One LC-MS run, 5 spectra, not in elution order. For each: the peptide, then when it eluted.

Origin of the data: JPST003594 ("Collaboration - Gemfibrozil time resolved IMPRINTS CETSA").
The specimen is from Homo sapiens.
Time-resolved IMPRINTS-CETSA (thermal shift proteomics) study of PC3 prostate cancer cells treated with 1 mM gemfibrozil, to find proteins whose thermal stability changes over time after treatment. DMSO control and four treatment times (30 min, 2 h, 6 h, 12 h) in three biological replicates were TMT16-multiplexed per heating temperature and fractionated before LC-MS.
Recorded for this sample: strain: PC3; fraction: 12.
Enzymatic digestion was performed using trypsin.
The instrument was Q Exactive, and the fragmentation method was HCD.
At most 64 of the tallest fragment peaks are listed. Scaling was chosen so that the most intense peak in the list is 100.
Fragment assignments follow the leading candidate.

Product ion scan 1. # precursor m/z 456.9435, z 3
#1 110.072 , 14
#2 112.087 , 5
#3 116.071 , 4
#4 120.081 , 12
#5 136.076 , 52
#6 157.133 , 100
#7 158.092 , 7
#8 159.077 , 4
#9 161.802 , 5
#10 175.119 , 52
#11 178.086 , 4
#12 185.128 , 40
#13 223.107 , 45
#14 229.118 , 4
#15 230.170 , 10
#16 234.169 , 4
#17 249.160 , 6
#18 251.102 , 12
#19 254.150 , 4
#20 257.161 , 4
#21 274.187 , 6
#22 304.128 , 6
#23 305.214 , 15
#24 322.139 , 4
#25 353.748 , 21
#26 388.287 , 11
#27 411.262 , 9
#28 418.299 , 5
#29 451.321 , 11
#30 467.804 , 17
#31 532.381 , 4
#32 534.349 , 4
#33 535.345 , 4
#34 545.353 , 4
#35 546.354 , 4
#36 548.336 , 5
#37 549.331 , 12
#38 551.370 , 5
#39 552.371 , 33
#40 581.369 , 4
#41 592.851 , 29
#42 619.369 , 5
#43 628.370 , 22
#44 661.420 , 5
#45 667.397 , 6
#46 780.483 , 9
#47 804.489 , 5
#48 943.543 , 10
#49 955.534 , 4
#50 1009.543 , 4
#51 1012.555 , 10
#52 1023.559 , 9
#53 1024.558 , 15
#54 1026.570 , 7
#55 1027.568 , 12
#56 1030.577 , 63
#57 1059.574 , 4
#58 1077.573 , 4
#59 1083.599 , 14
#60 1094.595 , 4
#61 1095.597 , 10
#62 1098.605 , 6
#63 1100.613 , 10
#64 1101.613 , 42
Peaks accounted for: Imm-R-NH3 (112.087); Imm-Y (136.076); a2 (157.133); y1-NH3 (158.092); internal AS (159.077); y1 (175.119); b2 (185.128); internal SY-CO (223.107); internal LD (229.118); internal SY (251.102); b3-H2O (254.150); y2-NH3 (257.161); y2 (274.187); internal ASY-H2O (304.128); cleaved tag (305.214); internal ASY (322.139); y3++ (353.748); y4++ (411.262); y5++ (467.804); internal K(+304.21)V (532.381); internal DK(+304.21) (548.336); y6++ (549.331); y7++ (592.851); y8-H2O++ (619.369); y8++ (628.370); internal LDK(+304.21) (661.420); y4-NH3 (804.489)
Possible peptides:
1) LASYLDK(+304.21)VR (confidence 99%)
Recorded at 38.4 min

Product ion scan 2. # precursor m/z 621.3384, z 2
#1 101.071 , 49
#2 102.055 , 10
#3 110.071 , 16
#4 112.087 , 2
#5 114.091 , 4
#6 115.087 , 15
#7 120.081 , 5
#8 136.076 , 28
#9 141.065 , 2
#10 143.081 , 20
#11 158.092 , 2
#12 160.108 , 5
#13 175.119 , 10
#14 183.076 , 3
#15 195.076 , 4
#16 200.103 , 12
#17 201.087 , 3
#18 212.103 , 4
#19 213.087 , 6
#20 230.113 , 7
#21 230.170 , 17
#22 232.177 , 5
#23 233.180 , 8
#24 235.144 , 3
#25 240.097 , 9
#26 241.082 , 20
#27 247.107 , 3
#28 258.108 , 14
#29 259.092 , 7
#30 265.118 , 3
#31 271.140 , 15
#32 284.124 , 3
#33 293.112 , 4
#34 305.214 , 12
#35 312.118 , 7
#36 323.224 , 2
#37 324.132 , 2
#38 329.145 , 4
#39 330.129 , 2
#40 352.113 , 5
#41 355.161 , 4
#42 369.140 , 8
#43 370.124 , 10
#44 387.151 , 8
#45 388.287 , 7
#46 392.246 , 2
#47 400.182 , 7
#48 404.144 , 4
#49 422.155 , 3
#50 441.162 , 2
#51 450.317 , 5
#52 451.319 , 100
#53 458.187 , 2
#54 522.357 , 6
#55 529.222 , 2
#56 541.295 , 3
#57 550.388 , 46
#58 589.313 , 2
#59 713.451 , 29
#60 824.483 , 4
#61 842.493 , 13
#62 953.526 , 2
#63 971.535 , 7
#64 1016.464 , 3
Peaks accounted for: Imm-Q (101.071); Imm-E (102.055); a2 (115.087); Imm-Y (136.076); b2 (143.081); internal AQ (200.103); internal QE-CO (230.113); internal QE-H2O (240.097); internal EE-H2O (241.082); internal QE (258.108); internal EE (259.092); internal EY-CO (265.118); b3 (271.140); internal EY (293.112); cleaved tag (305.214); internal AQE (329.145); internal QEE-H2O (369.140); internal QEE (387.151); b4 (400.182); internal EEY-H2O (404.144); internal EEY (422.155); y1 (451.319); internal AQEE (458.187); b5 (529.222); y6-H2O++ (541.295); y2 (550.388); y3 (713.451); y4-H2O (824.483); y4 (842.493); y5-H2O (953.526); y5 (971.535)
Possible peptides:
1) AAQEEYVK(+304.21) (confidence 99%)
Recorded at 29.5 min

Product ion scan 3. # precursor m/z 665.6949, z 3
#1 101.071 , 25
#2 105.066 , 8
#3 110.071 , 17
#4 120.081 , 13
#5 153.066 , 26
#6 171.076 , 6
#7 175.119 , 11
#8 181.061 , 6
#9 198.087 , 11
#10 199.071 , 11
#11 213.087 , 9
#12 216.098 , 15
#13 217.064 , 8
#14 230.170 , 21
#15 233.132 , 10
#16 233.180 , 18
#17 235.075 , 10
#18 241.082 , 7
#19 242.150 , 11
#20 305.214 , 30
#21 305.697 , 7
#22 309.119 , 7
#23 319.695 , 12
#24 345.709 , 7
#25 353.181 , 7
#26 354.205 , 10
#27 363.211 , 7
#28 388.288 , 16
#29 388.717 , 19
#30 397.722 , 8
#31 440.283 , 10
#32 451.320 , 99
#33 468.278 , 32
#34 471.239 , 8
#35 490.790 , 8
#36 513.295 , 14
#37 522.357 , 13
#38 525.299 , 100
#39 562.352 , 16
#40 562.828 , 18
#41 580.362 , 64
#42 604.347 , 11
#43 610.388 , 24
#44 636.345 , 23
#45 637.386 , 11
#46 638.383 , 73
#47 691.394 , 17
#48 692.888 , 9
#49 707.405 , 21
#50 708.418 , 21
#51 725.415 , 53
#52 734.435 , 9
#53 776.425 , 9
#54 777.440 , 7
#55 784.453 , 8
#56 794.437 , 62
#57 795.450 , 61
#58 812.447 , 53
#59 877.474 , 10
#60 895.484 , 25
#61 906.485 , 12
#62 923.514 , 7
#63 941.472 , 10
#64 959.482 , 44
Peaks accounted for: Imm-Q (101.071); internal QS-H2O (198.087); internal QS (216.098); internal SM(+15.99)-H2O (217.064); internal SM(+15.99) (235.075); internal IQ (242.150); cleaved tag (305.214); y3-H2O++ (345.709); a1 (440.283); y1 (451.320); b1 (468.278); b2 (525.299); y2-H2O (562.352); y2 (580.362); a3 (610.388); b3 (638.383); y3-NH3 (691.394); b4-H2O (707.405); y3 (708.418); b4 (725.415); y4-H2O (777.440); a5 (784.453); b5-H2O (794.437); y4 (795.450); b5 (812.447); b6-CH4SO (895.484); y5-NH3 (906.485); y5 (923.514); b6-H2O (941.472); b6 (959.482)
Possible peptides:
1) (+304.21)-YGISSM(+15.99)IQSQEK(+304.21) (confidence 99%)
Recorded at 44.3 min

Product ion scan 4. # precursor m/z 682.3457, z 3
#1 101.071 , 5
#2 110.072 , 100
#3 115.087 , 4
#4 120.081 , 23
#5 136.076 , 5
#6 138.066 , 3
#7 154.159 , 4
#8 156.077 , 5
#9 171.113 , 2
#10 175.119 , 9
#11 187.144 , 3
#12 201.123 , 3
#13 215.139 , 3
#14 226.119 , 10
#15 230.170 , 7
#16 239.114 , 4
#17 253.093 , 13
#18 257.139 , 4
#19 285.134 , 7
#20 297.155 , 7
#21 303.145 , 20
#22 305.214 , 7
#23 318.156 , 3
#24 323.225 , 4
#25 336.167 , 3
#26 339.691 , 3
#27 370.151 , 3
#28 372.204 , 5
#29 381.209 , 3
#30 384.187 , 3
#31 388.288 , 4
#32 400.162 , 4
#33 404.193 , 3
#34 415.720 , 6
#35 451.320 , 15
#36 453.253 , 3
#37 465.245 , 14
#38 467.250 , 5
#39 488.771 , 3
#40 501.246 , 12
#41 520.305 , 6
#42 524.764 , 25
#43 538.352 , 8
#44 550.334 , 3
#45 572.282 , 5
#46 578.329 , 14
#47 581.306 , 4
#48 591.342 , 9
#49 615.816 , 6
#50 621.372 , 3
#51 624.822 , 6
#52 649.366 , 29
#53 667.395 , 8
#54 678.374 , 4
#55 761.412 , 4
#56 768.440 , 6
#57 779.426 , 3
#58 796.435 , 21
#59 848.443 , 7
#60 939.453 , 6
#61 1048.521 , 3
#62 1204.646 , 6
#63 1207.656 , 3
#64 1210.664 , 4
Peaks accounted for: Imm-Q (101.071); Imm-H (110.072); Imm-F (120.081); internal IS (201.123); internal PQ (226.119); internal TH (239.114); internal HD (253.093); y2-H2O (285.134); internal PQA (297.155); y2 (303.145); cleaved tag (305.214); internal PTH-H2O (318.156); internal PTH (336.167); internal SPQA (384.187); internal FHD (400.162); y3 (404.193); b1 (465.245); b5++ (467.250); y4 (501.246); b6++ (524.764); a2 (550.334); y5 (572.282); b2 (578.329); b7++ (581.306); b8-H2O++ (615.816); a3 (621.372); b8++ (624.822); b3 (649.366); a4 (768.440); b4 (796.435); b6 (1048.521)
Possible peptides:
1) (+304.21)-C(+57.02)LAFHDISPQAPTHF (confidence 99%)
Recorded at 52.5 min

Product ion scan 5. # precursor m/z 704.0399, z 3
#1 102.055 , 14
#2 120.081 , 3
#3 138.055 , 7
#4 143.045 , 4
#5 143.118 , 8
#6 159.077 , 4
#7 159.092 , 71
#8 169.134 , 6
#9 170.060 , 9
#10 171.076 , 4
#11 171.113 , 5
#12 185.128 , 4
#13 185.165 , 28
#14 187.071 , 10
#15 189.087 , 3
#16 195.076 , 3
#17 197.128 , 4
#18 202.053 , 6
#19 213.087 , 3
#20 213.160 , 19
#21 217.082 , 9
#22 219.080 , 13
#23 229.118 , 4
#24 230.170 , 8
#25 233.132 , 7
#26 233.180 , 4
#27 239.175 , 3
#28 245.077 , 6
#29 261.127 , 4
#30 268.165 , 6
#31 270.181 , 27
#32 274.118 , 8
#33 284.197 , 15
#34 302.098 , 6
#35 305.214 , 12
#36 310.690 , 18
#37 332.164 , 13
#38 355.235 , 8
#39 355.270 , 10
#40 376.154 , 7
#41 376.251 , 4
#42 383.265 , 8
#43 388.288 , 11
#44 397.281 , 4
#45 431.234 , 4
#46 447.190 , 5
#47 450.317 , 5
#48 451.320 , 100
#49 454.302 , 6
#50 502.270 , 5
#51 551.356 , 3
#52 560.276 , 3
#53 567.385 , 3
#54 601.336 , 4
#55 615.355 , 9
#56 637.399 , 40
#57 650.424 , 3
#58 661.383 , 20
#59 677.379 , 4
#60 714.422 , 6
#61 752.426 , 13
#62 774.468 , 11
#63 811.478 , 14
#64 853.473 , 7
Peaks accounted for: Imm-E (102.055); internal LG-CO (143.118); internal EG-CO (159.077); Imm-W (159.092); internal LG (171.113); internal LA (185.128); a2 (185.165); internal EG (187.071); internal TD-CO (189.087); b2 (213.160); internal TD (217.082); internal AM(+15.99) (219.080); internal ID (229.118); internal M(+15.99)I-CO (233.132); internal DE (245.077); internal M(+15.99)I (261.127); b3 (270.181); internal LGI (284.197); internal DEG (302.098); cleaved tag (305.214); y2-NH3++ (310.690); internal LAM(+15.99) (332.164); internal GILA (355.235); a4 (355.270); internal M(+15.99)ID (376.154); b4 (383.265); internal LGIL (397.281); internal AM(+15.99)ID (447.190); y1 (451.320); b6 (567.385); y2 (637.399); b7-CH4SO (650.424); b7 (714.422); y3 (752.426); y4 (853.473)
Possible peptides:
1) VLGILAM(+15.99)IDEGETDWK(+304.21) (confidence 99%)
Recorded at 68.2 min